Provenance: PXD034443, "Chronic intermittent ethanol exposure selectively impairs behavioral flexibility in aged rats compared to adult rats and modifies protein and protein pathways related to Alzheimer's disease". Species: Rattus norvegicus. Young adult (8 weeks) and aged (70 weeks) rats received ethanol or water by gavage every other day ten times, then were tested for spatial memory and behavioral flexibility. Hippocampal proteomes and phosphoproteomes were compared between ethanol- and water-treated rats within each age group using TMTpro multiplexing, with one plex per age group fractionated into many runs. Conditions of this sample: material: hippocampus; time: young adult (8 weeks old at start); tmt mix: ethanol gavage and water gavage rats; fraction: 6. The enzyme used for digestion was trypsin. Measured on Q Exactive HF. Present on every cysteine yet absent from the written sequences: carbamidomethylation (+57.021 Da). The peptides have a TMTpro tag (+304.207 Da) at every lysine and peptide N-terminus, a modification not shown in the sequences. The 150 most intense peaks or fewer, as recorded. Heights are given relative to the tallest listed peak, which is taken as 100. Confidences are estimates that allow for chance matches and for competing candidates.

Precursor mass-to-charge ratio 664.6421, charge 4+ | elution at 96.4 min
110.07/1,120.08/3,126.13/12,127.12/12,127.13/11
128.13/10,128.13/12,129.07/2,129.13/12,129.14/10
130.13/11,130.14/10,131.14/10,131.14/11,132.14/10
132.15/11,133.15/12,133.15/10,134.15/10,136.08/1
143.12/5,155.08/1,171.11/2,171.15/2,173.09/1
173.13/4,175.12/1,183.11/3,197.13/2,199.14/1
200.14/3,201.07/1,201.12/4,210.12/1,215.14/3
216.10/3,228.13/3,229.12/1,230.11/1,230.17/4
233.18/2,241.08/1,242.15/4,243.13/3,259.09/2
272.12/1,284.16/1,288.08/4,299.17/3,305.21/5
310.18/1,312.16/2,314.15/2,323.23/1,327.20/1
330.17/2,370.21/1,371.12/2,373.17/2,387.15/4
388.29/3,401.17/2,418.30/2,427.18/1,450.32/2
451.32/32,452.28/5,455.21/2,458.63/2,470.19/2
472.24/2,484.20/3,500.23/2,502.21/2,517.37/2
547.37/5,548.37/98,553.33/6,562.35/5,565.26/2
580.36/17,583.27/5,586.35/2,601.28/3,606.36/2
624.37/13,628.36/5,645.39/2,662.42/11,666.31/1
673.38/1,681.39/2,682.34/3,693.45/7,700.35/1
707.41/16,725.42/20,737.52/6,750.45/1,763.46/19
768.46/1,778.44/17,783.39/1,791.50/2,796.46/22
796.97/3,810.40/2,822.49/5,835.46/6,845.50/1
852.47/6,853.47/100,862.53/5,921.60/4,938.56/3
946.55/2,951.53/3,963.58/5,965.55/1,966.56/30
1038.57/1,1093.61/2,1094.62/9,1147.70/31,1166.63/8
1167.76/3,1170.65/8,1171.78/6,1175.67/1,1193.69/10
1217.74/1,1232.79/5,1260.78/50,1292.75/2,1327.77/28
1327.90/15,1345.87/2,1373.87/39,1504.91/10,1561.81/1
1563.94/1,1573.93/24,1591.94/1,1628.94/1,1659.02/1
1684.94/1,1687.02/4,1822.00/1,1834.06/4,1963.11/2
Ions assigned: 451.32 = y1 | 580.36 = y2 | 693.45 = y3 | 822.49 = y4 | 951.53 = y5 | 1822.00 = y13 | 737.52 = b1 | 921.60 = b3 | 1147.70 = b5 | 1260.78 = b6 | 1373.87 = b7 | 1504.91 = b8 | 1591.94 = b9 | 1834.06 = b11 | 1963.11 = b12 | 562.35 = y2-H2O | 1573.93 = b9-H2O | 1687.02 = b10-H2O | 1094.62 = b14-NH3++ | 1232.79 = a6 | 1345.87 = a7 | 1563.94 = a9 | 312.16 = int(SLE-H2O) | 330.17 = int(SLE) | 305.21 = tag ion | 126.13 = tag reporter | 127.12 = tag reporter | 127.13 = tag reporter | 128.13 = tag reporter | 128.13 = tag reporter | 129.13 = tag reporter | 129.14 = tag reporter | 130.13 = tag reporter | 130.14 = tag reporter | 131.14 = tag reporter | 131.14 = tag reporter | 132.14 = tag reporter | 132.15 = tag reporter | 133.15 = tag reporter | 133.15 = tag reporter | 134.15 = tag reporter
What it could be:
* KPSPEILMSLEELEK [99%]
Molecular formula: C101[13C]21H206N20[15N]6O35S
Theoretical neutral mass: 2654.5386 Da
Intensity explained: 41%
Species: Rattus norvegicus
Another precursor seems to contribute: FTATAGIQVVGDDLTVTNPK, charge 4, m/z 664.63; its peaks: 548.37 = y2 | 553.33 = b2 | 624.37 = b3 | 662.42 = y3 | 725.42 = b4 | 763.46 = y4 | 796.46 = b5 | 853.47 = b6 | 862.53 = y5 | 963.58 = y6 | 966.56 = b7 | 1193.69 = b9 | 1292.75 = b10